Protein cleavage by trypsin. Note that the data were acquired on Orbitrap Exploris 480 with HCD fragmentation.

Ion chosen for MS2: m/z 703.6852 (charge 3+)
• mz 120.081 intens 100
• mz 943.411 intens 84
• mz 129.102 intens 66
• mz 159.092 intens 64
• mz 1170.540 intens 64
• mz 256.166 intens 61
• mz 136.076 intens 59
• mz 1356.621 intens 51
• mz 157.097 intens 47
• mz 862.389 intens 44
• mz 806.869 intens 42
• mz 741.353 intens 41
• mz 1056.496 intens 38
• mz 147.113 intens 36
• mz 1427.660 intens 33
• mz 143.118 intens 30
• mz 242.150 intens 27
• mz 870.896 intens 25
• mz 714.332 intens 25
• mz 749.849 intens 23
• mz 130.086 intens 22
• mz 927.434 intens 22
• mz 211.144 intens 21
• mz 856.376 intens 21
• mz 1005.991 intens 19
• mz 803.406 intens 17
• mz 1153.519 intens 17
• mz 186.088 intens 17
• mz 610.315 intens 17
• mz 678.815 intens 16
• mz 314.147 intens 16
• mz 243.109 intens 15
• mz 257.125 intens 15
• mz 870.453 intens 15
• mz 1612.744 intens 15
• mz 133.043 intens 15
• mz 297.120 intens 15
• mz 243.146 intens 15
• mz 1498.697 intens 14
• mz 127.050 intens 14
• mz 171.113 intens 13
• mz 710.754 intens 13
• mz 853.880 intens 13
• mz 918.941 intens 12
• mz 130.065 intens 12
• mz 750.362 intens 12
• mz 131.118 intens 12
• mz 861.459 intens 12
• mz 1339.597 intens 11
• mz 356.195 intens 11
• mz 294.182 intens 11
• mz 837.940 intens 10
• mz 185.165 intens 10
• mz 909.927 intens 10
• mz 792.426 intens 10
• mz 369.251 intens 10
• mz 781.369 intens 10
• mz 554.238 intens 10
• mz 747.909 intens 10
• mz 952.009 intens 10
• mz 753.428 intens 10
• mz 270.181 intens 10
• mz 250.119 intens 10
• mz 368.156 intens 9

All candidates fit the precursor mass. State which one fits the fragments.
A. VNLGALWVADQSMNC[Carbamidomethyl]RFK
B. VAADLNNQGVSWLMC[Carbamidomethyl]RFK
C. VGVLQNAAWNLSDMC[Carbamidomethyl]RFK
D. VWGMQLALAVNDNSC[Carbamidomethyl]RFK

The answer is C, VGVLQNAAWNLSDMC[Carbamidomethyl]RFK. Count the b and y ions that match: 3 for A, 6 for B, 22 for C and 3 for D.

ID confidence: 99%
Fragment matches: 120.081: imm(F), 129.102: a2, 130.086: y1-NH3, 133.043: imm(C(cam)), 147.113: y1, 157.097: b2, 159.092: imm(W), 186.088: internal-NA, 242.150: internal-LQ, 243.109: internal-QN, 256.166: b3, 257.125: internal-NAA, 270.181: internal-GVL, 294.182: y2, 314.147: internal-QNA, 356.195: internal-LQN, 369.251: b4, 610.315: y4, 678.815: y10^2, 714.332: y11^2, 741.353: y5, 749.849: y12^2, 753.428: b8, 806.869: y13^2, 856.376: y6, 862.389: y14-NH3^2, 870.896: y14^2, 918.941: y15-NH3^2, 927.434: y15^2, 943.411: y7, 1056.496: y8, 1153.519: y9-NH3, 1170.540: y9, 1339.597: y10-NH3, 1356.621: y10, 1427.660: y11, 1498.697: y12, 1612.744: y13